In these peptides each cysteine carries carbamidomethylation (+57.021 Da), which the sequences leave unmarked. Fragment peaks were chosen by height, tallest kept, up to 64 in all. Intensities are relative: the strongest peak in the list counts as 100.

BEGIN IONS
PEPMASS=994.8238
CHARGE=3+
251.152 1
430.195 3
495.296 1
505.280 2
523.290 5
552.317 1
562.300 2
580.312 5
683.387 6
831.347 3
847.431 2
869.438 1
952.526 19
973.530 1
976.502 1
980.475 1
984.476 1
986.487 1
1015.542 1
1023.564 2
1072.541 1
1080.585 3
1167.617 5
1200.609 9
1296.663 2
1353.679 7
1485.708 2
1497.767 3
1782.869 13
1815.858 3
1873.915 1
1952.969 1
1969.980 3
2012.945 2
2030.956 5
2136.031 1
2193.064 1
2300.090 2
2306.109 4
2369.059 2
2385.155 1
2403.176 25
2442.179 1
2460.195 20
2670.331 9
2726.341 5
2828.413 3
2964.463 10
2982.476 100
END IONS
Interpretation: no confident match
Observed mass: 2981.450 Da

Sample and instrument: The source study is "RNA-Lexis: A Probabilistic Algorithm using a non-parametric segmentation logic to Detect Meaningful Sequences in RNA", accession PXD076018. Species: Homo sapiens. The digestion used trypsin. The instrument used was Orbitrap Exploris 480. These are deconvoluted peaks, so an ion of higher charge, the precursor included, can appear at its 1+ m/z.